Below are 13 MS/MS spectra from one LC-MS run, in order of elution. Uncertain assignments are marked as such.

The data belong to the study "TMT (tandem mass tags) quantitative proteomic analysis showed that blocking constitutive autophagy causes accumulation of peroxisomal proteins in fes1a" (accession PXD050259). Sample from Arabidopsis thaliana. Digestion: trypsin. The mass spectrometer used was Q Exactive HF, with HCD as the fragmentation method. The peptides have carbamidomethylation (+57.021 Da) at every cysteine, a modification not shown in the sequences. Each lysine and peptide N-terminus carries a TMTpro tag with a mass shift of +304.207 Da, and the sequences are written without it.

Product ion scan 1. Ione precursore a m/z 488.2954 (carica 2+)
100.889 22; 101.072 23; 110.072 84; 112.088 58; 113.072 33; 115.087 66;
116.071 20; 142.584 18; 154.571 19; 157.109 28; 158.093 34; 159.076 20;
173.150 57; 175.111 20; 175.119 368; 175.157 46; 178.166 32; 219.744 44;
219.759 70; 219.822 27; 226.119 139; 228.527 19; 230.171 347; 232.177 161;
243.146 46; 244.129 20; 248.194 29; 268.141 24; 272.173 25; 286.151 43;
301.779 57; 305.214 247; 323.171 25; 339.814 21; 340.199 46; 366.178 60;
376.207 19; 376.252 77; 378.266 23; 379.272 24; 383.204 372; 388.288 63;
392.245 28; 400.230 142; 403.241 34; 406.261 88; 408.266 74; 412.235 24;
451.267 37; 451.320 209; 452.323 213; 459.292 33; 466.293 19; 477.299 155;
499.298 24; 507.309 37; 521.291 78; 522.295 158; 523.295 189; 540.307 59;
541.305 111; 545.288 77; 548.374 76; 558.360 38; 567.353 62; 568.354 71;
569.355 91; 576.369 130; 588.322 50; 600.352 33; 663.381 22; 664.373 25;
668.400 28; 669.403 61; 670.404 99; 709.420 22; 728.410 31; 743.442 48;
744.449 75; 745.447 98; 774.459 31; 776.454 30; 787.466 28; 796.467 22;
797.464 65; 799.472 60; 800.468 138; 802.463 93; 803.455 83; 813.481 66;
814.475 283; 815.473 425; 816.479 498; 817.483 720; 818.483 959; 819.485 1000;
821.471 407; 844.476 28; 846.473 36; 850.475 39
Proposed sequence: unknown
Neutral mass: 974.576 Da

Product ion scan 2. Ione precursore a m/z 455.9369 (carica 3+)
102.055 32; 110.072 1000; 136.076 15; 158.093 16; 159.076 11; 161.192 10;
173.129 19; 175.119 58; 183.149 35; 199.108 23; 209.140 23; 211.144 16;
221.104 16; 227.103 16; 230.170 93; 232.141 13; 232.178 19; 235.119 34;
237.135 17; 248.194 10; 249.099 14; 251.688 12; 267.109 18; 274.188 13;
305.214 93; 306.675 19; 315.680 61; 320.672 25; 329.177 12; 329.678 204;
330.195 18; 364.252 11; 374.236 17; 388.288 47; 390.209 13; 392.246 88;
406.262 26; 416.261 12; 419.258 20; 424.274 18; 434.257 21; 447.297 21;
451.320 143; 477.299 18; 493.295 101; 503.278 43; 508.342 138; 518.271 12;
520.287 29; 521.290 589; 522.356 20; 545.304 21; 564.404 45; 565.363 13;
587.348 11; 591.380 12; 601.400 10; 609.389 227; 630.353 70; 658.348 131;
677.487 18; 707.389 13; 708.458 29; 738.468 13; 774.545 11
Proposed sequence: SEHVTGK
Confidence: 90%
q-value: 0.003
Neutral mass: 1364.789 Da
Peak labels: 110.072 = immonium H; 521.290 = b2; 609.389 = y3; 329.678 = b3²⁺; 451.320 = y1; 508.342 = y2; 658.348 = b3; 493.295 = a2; 305.214 = cleaved tag; 392.246 = b1; 630.353 = a3; 503.278 = b2-H2O; 102.055 = immonium E; 708.458 = y4; 320.672 = b3-H2O²⁺; 209.140 = internal HV-CO; 267.109 = internal EH; 237.135 = internal HV; 249.099 = internal EH-H2O; 591.380 = y3-H2O; 159.076 = internal TG; 364.252 = a1

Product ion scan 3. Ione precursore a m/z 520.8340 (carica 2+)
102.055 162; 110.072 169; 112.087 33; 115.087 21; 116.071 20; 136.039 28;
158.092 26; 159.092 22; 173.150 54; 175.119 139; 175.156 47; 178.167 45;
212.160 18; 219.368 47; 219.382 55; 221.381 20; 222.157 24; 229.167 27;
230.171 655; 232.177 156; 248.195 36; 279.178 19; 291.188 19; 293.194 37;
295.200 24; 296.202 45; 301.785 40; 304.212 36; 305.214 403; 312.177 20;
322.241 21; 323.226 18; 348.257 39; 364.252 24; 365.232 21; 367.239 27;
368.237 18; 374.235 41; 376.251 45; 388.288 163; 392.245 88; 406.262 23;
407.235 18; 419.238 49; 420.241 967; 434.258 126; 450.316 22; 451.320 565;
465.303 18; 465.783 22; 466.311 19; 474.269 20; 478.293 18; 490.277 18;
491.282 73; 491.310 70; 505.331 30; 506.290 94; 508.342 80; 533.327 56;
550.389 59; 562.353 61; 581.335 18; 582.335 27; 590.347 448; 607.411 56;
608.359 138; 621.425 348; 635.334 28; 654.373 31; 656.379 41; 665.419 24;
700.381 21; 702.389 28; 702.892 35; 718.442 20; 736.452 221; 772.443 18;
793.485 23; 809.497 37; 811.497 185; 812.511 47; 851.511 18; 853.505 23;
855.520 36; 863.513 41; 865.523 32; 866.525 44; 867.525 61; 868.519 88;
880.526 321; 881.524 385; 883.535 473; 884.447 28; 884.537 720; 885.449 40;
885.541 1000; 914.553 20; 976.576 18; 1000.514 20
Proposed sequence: none found
Neutral mass: 1039.653 Da

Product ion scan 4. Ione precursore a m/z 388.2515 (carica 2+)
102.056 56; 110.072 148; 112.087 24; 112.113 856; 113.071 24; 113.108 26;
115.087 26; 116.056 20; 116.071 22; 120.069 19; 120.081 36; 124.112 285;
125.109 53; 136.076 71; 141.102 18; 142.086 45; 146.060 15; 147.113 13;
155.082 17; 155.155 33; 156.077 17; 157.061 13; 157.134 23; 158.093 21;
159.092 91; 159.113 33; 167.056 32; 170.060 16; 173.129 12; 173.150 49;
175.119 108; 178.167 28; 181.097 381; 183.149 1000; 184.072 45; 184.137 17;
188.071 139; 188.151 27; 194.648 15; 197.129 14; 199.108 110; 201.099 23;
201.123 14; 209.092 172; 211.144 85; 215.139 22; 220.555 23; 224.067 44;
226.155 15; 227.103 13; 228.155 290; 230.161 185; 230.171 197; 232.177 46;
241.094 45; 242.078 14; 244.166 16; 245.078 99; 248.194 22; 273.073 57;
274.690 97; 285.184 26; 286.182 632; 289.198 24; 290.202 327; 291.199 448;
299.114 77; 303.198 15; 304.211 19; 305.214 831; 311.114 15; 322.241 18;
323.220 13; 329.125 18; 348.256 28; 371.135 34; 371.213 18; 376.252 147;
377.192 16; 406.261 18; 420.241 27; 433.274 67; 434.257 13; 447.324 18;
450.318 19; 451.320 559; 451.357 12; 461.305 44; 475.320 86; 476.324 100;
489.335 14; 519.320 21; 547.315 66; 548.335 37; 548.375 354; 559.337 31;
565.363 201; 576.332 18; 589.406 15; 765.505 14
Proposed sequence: no reliable match
Neutral mass: 774.488 Da

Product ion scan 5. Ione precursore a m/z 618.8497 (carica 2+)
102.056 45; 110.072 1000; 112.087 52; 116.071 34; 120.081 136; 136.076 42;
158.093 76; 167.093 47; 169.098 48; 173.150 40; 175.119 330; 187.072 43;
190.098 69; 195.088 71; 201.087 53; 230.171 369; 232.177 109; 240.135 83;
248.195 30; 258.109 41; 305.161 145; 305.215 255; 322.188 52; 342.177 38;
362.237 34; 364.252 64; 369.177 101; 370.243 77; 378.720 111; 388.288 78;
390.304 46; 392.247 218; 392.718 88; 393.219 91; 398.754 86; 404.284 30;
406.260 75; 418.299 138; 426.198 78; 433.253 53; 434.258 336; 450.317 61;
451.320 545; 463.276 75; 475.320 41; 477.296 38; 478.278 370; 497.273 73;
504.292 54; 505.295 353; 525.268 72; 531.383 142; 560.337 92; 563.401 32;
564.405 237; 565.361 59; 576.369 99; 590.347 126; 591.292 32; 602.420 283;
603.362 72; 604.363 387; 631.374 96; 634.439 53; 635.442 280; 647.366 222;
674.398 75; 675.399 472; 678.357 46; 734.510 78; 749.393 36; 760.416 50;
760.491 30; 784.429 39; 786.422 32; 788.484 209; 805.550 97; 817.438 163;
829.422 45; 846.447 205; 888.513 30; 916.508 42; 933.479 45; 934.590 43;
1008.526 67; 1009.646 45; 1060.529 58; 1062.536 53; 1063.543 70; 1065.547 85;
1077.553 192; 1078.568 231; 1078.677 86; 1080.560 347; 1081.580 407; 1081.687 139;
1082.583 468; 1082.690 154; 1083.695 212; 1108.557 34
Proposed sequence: unknown
Neutral mass: 1235.685 Da

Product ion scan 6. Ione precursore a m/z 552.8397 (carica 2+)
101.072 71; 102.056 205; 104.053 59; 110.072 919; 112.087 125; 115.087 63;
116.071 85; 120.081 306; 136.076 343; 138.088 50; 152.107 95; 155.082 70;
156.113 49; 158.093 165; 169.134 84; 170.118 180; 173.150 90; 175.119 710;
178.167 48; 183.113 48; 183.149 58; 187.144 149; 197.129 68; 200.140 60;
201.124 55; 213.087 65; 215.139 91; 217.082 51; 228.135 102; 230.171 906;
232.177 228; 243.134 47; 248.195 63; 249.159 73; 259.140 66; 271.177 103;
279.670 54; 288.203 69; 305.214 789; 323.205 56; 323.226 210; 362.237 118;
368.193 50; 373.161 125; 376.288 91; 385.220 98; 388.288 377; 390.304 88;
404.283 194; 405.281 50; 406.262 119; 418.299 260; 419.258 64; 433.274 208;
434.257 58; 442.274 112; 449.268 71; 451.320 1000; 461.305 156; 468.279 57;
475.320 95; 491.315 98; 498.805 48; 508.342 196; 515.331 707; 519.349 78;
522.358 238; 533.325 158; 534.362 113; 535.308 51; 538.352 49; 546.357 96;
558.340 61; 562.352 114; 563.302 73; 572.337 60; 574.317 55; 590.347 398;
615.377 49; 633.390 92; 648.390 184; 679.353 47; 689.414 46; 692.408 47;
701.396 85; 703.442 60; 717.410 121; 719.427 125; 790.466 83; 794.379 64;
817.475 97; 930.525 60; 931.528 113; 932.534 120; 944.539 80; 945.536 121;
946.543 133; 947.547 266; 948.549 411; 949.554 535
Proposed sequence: VADINLR
Confidence: 75%
Neutral mass: 1103.665 Da
Peak labels: 305.214 = cleaved tag; 175.119 = y1; 515.331 = y4; 590.347 = b3; 404.283 = b1; 158.093 = y1-NH3; 112.087 = immonium R-NH3; 562.352 = a3; 271.177 = y2-NH3; 385.220 = y3-NH3; 817.475 = b5; 475.320 = b2; 376.288 = a1; 701.396 = y6; 288.203 = y2; 572.337 = b3-H2O

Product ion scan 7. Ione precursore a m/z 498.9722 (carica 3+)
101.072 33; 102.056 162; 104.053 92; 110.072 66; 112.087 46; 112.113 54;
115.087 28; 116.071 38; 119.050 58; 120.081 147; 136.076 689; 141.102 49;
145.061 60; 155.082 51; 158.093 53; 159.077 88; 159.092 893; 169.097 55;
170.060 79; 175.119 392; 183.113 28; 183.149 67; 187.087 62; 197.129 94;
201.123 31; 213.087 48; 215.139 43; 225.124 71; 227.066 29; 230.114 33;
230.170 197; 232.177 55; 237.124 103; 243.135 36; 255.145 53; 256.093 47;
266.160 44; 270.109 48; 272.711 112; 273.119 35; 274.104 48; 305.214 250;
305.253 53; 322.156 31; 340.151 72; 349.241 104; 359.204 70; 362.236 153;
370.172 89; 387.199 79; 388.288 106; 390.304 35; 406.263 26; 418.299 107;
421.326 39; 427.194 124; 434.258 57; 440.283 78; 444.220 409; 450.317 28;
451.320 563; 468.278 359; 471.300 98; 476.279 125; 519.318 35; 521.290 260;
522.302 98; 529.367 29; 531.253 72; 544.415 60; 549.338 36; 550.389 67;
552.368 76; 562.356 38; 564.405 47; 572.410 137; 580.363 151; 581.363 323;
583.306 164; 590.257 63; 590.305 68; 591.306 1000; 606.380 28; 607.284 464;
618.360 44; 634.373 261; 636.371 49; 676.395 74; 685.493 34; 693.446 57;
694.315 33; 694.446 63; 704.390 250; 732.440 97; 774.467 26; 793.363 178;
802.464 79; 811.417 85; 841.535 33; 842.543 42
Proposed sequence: TDLPAIEK
Confidence: 70%
Next best: ESIAPEIK (5%)
More than one sequence is compatible with the scan.
Neutral mass: 1493.895 Da
Peak labels, assuming the first: 451.320 = y1; 634.373 = b3; 521.290 = b2; 305.214 = cleaved tag; 102.056 = immonium E; 580.363 = y2; 802.464 = b5; 693.446 = y3; 562.356 = y2-H2O; 606.380 = a3; 774.467 = a5; 406.263 = b1

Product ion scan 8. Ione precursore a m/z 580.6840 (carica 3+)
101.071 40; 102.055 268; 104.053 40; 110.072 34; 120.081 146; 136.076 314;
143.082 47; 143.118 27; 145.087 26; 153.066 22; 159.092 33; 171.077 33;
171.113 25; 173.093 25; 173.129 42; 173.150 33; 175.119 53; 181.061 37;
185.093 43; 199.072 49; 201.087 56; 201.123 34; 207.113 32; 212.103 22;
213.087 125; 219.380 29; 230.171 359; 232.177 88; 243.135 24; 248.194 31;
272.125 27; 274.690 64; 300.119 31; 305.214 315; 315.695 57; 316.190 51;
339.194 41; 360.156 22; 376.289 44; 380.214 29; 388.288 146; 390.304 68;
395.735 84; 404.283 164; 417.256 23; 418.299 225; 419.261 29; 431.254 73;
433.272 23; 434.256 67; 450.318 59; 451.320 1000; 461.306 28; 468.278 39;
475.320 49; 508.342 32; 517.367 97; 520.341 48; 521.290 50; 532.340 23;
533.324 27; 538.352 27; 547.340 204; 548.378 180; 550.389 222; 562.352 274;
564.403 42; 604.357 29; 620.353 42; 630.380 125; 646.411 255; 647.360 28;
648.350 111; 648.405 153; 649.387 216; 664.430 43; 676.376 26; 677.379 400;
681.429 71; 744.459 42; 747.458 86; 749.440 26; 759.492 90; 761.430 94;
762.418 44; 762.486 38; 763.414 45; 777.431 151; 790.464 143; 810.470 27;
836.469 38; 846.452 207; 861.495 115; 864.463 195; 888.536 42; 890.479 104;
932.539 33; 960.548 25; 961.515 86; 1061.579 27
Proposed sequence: no peptide assigned
Neutral mass: 1739.030 Da

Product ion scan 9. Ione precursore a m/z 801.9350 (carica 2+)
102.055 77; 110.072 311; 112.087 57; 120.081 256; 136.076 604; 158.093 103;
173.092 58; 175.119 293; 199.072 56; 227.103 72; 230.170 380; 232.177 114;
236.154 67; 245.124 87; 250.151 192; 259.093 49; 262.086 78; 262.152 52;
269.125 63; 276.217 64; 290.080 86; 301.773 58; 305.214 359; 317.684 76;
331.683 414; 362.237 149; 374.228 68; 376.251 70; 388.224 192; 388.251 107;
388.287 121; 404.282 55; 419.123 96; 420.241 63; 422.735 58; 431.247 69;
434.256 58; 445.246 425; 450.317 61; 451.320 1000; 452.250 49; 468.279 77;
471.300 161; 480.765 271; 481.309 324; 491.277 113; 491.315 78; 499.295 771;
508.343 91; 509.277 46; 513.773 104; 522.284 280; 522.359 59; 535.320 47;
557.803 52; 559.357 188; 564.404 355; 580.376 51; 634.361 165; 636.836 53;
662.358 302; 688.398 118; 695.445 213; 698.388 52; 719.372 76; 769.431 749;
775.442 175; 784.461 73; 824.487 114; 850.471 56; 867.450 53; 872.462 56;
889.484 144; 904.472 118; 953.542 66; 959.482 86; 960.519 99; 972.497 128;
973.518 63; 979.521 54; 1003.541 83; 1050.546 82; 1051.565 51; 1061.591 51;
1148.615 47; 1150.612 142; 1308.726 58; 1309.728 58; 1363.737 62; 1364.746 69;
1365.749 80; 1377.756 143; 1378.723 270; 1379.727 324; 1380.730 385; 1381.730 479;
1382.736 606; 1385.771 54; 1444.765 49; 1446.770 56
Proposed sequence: no confident match
Neutral mass: 1601.855 Da

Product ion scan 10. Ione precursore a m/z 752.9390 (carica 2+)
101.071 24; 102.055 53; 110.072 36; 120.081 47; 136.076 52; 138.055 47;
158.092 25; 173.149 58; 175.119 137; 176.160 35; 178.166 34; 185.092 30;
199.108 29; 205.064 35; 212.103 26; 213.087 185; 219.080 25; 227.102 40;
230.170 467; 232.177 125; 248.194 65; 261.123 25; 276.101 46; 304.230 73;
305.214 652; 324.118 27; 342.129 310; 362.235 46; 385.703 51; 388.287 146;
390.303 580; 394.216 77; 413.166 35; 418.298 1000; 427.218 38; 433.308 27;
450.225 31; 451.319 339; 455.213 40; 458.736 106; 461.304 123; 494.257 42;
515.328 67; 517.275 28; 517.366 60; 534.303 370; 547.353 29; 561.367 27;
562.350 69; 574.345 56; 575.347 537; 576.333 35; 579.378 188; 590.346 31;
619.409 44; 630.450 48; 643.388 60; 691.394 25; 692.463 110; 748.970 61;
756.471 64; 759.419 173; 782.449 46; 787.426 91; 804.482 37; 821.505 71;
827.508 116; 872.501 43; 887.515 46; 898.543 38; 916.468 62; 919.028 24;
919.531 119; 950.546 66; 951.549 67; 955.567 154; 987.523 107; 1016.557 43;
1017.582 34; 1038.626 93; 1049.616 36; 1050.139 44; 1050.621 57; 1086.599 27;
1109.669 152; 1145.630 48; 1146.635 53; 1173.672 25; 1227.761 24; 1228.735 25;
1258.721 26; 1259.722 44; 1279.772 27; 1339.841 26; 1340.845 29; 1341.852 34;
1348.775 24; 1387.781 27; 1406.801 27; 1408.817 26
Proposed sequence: IVLPEDPYVR
Confidence: 35%
Neutral mass: 1503.863 Da
Peak labels: 418.298 = b1; 305.214 = cleaved tag; 390.303 = a1; 534.303 = y4; 342.129 = internal PED; 175.119 = y1; 517.366 = b2; 1050.621 = b7-H2O; 102.055 = immonium E; 136.076 = immonium Y; 630.450 = b3; 455.213 = internal LPED; 517.275 = y4-NH3; 324.118 = internal PED-H2O; 158.092 = y1-NH3

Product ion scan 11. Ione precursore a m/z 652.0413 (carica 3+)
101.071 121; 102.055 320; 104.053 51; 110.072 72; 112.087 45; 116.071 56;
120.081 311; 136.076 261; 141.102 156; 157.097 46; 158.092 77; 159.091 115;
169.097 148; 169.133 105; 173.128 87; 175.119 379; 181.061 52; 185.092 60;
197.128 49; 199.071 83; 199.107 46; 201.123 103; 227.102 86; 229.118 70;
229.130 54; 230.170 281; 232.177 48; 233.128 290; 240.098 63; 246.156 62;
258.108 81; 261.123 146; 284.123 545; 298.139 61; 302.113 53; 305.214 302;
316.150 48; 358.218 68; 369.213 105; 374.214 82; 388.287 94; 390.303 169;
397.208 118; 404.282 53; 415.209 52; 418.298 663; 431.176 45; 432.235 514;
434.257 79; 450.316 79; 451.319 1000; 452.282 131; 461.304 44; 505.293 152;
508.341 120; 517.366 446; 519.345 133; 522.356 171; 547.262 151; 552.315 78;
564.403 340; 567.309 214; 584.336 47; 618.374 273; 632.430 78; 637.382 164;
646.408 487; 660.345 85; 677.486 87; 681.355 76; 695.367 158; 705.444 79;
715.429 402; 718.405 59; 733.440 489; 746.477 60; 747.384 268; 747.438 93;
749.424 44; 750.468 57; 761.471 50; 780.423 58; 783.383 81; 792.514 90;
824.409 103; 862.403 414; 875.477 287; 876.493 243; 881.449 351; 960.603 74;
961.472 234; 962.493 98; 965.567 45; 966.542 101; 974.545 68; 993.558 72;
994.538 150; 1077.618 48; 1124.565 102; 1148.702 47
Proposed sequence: EALEQVVMLDAK
Confidence: 95%
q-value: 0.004
Neutral mass: 1953.102 Da
Peak labels: 451.319 = y1; 733.440 = y4-NH3; 102.055 = immonium E; 305.214 = cleaved tag; 875.477 = b5; 618.374 = b3; 522.356 = y2; 637.382 = y3; 505.293 = b2; 101.071 = immonium Q; 434.257 = b1; 974.545 = b6; 750.468 = y4; 104.053 = immonium M
Further peaks fit a co-eluting peptide: LVESPYVDSIDWAR [z=3] - 175.119 = y1; 246.156 = y2; 432.235 = y3; 517.366 = b2; 547.262 = y4; 646.408 = b3; 660.345 = y5; 862.403 = y7; 961.472 = y8; 993.558 = b6

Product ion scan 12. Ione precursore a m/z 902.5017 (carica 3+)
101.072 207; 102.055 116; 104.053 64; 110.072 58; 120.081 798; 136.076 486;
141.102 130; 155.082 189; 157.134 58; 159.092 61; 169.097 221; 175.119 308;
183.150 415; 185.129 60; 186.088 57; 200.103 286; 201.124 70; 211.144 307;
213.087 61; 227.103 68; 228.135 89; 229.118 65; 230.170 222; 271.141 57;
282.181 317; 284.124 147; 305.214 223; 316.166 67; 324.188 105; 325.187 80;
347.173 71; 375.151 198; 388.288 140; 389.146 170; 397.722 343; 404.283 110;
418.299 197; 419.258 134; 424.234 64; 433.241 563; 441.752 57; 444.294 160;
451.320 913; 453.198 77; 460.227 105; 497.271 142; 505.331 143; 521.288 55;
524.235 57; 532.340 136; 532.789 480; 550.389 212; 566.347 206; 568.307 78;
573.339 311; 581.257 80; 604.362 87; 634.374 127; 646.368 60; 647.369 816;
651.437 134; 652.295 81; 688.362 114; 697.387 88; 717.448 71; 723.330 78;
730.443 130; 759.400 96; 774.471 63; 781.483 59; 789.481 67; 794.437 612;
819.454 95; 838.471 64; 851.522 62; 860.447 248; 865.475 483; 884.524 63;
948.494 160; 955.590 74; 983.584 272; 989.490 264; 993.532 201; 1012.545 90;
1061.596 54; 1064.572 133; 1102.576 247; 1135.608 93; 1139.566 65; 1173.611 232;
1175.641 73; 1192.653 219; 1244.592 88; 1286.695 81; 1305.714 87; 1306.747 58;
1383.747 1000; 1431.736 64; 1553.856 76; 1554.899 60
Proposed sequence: unidentified
Neutral mass: 2704.483 Da

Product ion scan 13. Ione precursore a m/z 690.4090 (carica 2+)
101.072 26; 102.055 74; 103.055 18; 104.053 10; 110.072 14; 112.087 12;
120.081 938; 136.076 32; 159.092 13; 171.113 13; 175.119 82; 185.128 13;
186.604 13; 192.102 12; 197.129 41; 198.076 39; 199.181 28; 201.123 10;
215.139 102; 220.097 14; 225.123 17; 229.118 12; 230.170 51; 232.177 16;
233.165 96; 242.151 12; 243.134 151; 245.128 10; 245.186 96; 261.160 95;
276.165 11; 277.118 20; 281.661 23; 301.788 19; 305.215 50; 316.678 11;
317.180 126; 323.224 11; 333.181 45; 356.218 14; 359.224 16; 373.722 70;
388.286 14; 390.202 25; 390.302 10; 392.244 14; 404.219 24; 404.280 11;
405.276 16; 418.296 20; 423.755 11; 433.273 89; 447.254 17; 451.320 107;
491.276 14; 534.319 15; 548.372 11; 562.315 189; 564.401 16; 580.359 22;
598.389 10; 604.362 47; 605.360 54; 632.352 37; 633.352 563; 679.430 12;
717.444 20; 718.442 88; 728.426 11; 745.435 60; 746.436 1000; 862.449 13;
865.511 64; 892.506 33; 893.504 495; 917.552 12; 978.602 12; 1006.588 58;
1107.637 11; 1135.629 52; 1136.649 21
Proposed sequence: QEALFLELI
Confidence: 65%
Next best: QEALFLELL (25%)
The sequence fits with Ile and with Leu.
Neutral mass: 1378.803 Da
Peak labels, assuming the first: 746.436 = b4; 120.081 = immonium F; 633.352 = b3; 893.504 = b5; 562.315 = b2; 243.134 = internal LE; 215.139 = internal LE-CO; 233.165 = internal LF-CO; 245.186 = y2; 261.160 = internal LF; 433.273 = b1; 718.442 = a4; 102.055 = immonium E; 865.511 = a5; 1006.588 = b6; 605.360 = a3; 1135.629 = b7; 305.215 = cleaved tag; 101.072 = immonium Q; 390.202 = internal FLE; 225.123 = internal LE-H2O; 405.276 = a1; 534.319 = a2; 356.218 = y3-H2O; 185.128 = internal AL; 728.426 = b4-H2O; 1107.637 = a7